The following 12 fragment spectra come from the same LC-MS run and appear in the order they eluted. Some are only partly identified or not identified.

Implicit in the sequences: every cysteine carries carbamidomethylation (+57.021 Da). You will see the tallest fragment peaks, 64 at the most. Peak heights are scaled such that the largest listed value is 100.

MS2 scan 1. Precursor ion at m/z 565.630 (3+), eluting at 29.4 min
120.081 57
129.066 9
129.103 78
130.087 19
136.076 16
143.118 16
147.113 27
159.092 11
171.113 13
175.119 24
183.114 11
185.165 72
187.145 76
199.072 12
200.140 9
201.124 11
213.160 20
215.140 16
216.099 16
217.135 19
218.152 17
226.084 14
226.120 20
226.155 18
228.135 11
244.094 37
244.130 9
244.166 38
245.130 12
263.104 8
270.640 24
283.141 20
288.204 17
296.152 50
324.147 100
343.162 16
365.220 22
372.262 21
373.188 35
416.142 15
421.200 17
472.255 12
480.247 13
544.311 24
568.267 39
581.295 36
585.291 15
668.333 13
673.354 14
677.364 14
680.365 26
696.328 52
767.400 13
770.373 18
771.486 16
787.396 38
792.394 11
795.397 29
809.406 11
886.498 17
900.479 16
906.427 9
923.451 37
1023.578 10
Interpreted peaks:
y1+: 147.113
y2+: 244.166
y3+: 372.262
y5+: 544.311
y6+: 673.354
y7+: 787.396
y8+: 900.479
b2+: 324.147
b3+: 421.200
b4+: 568.267
b5+: 696.328
b6+: 795.397
y1-H2O+: 129.103
y1-NH3+: 130.087
y2-H2O+: 226.155
y7-NH3+: 770.373
y12-H2O++: 677.364
a2+: 296.152
a5+: 668.333
a6+: 767.400
internal-PFQ: 373.188
internal-NEGD: 416.142
internal-PFQV: 472.255
immonium F: 120.081
immonium W: 159.092
Top hit: HWPFQVINEGDKPK [0.99]
Share of listed intensity explained: 50%

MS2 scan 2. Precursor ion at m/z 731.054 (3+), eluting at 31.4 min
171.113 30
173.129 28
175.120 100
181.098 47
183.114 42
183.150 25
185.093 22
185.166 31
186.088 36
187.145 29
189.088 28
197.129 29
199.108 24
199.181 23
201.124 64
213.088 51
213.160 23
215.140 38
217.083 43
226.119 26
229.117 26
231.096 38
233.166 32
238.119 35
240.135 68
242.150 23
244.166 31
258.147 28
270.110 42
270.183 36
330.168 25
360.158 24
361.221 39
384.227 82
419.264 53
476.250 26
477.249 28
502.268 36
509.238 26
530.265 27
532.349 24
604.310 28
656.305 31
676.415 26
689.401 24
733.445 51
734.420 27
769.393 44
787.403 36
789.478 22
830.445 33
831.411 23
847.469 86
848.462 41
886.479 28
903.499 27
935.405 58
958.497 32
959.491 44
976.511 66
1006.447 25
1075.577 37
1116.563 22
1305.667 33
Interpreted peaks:
y4+: 419.264
y5+: 532.349
y9+: 847.469
y10+: 976.511
y11+: 1075.577
y13+: 1305.667
b2+: 258.147
b7+: 787.403
b8+: 886.479
b10+: 1116.563
y9-NH3+: 830.445
y10-H2O+: 958.497
y10-NH3+: 959.491
b2-H2O+: 240.135
b5-H2O+: 509.238
b6-H2O+: 656.305
b7-H2O+: 769.393
internal-GPD: 270.110
internal-VTE: 330.168
internal-PDF: 360.158
Top hit: EKGPDFLVTEVENGGSLGSKK [0.90]
Share of listed intensity explained: 33%

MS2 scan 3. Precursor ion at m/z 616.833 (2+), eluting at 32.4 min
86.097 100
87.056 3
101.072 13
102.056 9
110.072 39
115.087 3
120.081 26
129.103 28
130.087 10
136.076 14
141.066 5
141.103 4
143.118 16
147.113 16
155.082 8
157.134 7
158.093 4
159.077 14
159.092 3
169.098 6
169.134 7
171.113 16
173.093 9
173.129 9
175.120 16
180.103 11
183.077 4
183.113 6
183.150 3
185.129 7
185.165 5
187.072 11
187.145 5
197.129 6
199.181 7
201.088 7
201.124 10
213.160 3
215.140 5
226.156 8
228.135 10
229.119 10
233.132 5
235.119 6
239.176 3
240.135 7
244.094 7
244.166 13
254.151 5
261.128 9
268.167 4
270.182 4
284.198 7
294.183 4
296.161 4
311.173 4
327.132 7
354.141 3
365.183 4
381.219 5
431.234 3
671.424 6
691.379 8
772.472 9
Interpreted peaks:
y1+: 147.113
y2+: 294.183
y3+: 381.219
y7+: 691.379
b2+: 201.088
y1-H2O+: 129.103
y1-NH3+: 130.087
b2-H2O+: 183.077
b3-H2O+: 296.161
a1+: 102.056
a2+: 173.093
internal-PAA: 240.135
internal-PAAA: 311.173
immonium L/I: 86.097
immonium F: 120.081
Top hit: EALDLPAAASFK [0.90]
Share of listed intensity explained: 38%

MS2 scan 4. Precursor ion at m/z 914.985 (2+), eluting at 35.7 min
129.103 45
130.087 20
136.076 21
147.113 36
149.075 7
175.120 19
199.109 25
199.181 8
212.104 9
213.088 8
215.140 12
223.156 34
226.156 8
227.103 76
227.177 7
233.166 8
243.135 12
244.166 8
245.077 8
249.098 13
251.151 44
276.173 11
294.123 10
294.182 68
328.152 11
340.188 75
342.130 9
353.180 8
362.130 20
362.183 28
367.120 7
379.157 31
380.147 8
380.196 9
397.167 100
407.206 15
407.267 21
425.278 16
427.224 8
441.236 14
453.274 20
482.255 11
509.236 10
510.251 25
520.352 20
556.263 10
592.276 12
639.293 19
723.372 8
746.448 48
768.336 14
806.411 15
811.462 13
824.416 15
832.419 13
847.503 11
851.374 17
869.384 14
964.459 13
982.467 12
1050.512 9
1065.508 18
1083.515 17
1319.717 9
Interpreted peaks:
y1+: 147.113
y2+: 294.182
y3+: 407.267
y4+: 520.352
y6+: 746.448
y7+: 847.503
y11+: 1319.717
b3+: 397.167
b4+: 510.251
b5+: 639.293
b6+: 768.336
b7+: 869.384
b8+: 982.467
b9+: 1083.515
y1-H2O+: 129.103
y1-NH3+: 130.087
y2-H2O+: 276.173
b3-H2O+: 379.157
b7-H2O+: 851.374
b8-H2O+: 964.459
b9-H2O+: 1065.508
a4+: 482.255
internal-TP: 199.109
internal-LI-CO: 199.181
internal-TL: 215.140
internal-HL-CO: 223.156
internal-PE: 227.103
internal-LI: 227.177
internal-LE: 243.135
internal-HL: 251.151
internal-TPE: 328.152
internal-PEL: 340.188
internal-HLE-H2O: 362.183
internal-HLE: 380.196
internal-LTPE: 441.236
internal-PELI: 453.274
internal-HLEE: 509.236
Top hit: MQHLEETLTPELIFK [0.99]
Share of listed intensity explained: 76%

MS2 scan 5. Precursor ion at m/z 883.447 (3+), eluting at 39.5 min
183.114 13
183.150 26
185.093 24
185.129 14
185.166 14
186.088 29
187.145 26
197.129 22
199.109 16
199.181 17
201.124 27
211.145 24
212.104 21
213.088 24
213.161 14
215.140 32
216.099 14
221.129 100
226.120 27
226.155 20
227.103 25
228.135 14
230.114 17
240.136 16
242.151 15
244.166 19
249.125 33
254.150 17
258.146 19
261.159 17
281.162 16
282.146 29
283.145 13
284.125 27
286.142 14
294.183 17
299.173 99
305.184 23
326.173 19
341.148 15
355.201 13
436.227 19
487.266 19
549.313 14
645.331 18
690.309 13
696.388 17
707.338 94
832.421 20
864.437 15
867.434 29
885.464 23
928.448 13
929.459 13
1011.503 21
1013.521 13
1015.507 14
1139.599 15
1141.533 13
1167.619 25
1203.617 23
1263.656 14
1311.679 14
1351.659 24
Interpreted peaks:
y3+: 305.184
y4+: 436.227
y5+: 549.313
y6+: 696.388
y8+: 1011.503
y9+: 1139.599
y11+: 1311.679
b2+: 249.125
y2-NH3+: 201.124
y7-H2O+: 864.437
b6-H2O+: 690.309
a2+: 221.129
Top hit: TFTTQETITNAETAKEWFLMSAK [0.90]
Share of listed intensity explained: 21%

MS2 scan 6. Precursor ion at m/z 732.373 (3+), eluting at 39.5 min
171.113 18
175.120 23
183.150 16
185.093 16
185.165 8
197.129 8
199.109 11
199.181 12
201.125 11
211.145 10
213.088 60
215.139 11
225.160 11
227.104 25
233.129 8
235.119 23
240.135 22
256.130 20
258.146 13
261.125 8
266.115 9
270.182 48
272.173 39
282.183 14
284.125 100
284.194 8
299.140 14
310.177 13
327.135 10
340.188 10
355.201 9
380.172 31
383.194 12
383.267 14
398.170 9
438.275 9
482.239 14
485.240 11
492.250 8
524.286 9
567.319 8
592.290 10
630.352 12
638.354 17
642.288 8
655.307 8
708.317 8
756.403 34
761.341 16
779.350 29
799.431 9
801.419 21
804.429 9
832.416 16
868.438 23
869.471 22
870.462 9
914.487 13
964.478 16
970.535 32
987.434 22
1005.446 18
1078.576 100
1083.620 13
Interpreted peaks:
y2+: 310.177
y3+: 438.275
y4+: 567.319
y5+: 638.354
y6+: 801.419
y7+: 964.478
b2+: 235.119
b5+: 708.317
b6+: 779.350
b8+: 1005.446
b3-H2O+: 380.172
b6-H2O+: 761.341
b8-H2O+: 987.434
Top hit: HPYFYAPELLYYAEKYK [0.99]
Share of listed intensity explained: 19%

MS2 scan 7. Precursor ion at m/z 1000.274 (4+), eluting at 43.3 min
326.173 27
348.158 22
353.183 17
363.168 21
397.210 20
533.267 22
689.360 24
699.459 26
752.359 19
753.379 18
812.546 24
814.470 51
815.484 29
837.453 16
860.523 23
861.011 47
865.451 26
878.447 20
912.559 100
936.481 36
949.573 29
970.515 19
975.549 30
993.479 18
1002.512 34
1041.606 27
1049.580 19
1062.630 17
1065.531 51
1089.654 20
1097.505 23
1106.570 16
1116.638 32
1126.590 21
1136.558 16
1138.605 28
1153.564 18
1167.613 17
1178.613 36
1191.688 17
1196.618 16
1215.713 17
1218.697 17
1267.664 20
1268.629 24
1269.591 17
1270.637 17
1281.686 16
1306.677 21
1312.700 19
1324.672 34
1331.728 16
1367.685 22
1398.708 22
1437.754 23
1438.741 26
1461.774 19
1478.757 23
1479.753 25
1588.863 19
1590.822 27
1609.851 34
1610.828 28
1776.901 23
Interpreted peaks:
y8+: 814.470
y11+: 1116.638
y12+: 1215.713
y14+: 1461.774
y15+: 1590.822
y17+: 1776.901
y21++: 1126.590
b6+: 752.359
b7+: 865.451
b8+: 936.481
b9+: 1065.531
b9++: 533.267
b10+: 1178.613
b11+: 1306.677
b12++: 689.360
b13++: 753.379
y13-H2O+: 1312.700
a7+: 837.453
internal-PDL: 326.173
internal-QYA: 363.168
Top hit: KVHEEEIAELQAQIQYAQISVEMDVSSKPDLSAALK [0.90]
Share of listed intensity explained: 33%

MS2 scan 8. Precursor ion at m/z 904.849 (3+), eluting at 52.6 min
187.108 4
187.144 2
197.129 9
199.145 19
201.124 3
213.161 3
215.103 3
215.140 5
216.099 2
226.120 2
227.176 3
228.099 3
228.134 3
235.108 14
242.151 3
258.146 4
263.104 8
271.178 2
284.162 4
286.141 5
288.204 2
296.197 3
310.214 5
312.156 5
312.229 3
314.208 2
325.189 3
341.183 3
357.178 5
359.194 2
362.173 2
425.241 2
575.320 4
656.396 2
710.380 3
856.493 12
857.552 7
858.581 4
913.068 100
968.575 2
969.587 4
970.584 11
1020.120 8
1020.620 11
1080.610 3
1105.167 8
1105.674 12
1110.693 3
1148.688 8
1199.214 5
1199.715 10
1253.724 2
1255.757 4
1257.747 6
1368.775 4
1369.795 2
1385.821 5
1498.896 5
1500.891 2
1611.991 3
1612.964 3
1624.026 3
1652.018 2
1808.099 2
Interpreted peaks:
y5+: 575.320
y8+: 856.493
y9+: 969.587
y12+: 1253.724
b2+: 263.104
b3+: 362.173
y10-NH3+: 1080.610
a2+: 235.108
Top hit: DFVSQQLTSLLLNGVQLPAIGENKK [0.90]
Share of listed intensity explained: 12%

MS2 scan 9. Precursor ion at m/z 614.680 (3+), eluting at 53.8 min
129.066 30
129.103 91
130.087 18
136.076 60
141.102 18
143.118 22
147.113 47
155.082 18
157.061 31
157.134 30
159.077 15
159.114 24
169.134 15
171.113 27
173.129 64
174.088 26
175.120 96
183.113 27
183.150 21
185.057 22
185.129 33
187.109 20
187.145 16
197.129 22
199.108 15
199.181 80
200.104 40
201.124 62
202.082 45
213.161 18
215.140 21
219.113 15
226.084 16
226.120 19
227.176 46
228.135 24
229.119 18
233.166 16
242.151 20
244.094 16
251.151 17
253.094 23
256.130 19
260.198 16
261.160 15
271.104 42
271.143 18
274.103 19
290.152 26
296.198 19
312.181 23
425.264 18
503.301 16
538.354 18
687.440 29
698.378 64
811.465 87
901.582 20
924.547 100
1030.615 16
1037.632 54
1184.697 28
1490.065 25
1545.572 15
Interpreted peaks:
y1+: 175.120
y2+: 312.181
y3+: 425.264
y4+: 538.354
y5+: 698.378
y6+: 811.465
y7+: 924.547
y8+: 1037.632
y9+: 1184.697
b2+: 202.082
b2-NH3+: 185.057
b3-H2O+: 271.104
a2+: 174.088
internal-AGA: 200.104
internal-VAG: 228.135
internal-AGAA: 271.143
internal-AAF: 290.152
Top hit: NSSVAGAAFLLLCLLHR [0.99]
Share of listed intensity explained: 37%

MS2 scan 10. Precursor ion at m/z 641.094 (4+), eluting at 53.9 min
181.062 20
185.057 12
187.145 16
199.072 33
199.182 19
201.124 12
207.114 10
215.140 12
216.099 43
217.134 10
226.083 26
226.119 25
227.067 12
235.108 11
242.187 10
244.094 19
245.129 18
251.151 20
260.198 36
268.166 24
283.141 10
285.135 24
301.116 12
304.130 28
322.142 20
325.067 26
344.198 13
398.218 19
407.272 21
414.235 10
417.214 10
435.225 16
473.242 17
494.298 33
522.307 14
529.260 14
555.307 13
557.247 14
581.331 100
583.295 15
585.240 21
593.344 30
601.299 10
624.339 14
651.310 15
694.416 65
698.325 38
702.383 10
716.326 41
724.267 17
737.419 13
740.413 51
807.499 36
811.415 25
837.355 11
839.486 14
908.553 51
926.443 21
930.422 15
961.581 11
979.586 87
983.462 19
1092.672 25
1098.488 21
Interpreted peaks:
y2+: 260.198
y3+: 407.272
y4+: 494.298
y5+: 581.331
y6+: 694.416
y7+: 807.499
y8+: 908.553
y9+: 979.586
y10+: 1092.672
b2+: 244.094
y2-H2O+: 242.187
y9-H2O+: 961.581
b2-H2O+: 226.083
b2-NH3+: 227.067
a2+: 216.099
internal-DGQ: 301.116
internal-SSF-H2O: 304.130
internal-SSF: 322.142
internal-FHL: 398.218
internal-GDKI: 414.235
internal-ISSF: 435.225
Top hit: NEDGQFHLIDGDKIATLISSFLK [0.90]
Share of listed intensity explained: 46%

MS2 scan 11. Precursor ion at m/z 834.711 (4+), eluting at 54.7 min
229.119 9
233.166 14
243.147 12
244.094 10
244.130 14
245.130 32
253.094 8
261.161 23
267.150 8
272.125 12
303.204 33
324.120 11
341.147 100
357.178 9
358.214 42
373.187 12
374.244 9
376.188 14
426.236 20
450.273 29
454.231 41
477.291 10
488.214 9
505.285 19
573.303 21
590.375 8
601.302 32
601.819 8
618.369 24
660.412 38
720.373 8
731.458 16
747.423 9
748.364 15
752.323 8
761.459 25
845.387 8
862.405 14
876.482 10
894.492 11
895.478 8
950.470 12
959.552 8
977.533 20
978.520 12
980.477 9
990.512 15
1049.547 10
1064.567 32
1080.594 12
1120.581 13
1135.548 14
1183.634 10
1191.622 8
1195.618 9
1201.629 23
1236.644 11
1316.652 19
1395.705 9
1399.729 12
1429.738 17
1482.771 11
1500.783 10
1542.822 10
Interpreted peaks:
y9+: 1080.594
b10+: 1201.629
b11+: 1316.652
b12+: 1429.738
Top hit: VLDELTLCRTDLEIQLETLSEELAYLKK [0.60]

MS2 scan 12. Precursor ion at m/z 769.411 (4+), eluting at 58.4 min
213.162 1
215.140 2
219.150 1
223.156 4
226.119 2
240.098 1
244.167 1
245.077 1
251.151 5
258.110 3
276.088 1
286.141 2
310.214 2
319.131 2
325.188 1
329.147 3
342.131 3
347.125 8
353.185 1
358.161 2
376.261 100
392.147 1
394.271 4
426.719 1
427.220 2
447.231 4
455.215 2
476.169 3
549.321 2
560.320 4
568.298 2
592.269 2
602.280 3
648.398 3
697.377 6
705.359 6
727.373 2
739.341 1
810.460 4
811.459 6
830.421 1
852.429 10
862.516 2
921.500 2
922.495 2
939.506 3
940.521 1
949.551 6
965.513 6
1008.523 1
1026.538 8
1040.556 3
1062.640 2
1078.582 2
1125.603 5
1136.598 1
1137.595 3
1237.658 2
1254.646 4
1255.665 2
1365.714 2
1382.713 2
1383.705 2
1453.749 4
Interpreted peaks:
y4+: 447.231
y5+: 560.320
y6+: 697.377
y7+: 810.460
y8+: 939.506
y9+: 1026.538
y10+: 1125.603
y11+: 1254.646
y12+: 1382.713
y13+: 1453.749
y13++: 727.373
b2+: 251.151
b5+: 592.269
b6+: 705.359
b6++: 353.185
b7+: 852.429
b7++: 426.719
b8+: 965.513
b9+: 1078.582
y8-H2O+: 921.500
y9-H2O+: 1008.523
a2+: 223.156
internal-AEQ: 329.147
internal-PDE: 342.131
internal-DEI: 358.161
internal-IPDE: 455.215
b7++ M+1: 427.220
y7+ M+1: 811.459
y8-H2O+ M+1: 922.495
y12+ M+1: 1383.705
Top hit: HIPDEIFLLTAEQIAQEVSELHLSQGR as its M+1 isotope [0.90]
Share of listed intensity explained: 38%

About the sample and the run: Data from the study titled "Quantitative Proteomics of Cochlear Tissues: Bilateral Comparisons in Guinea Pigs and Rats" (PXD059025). Species in the dataset: Rattus norvegicus and Cavia porcellus. Conditions of this sample: run type: fraction series; material: cochlea (whole tissue); health: healthy; extract: SDS-PAGE in-gel trypsin digest; fraction: gel slice 4. Digestion protease: trypsin. Acquisition details: instrument Q Exactive, fragmentation HCD.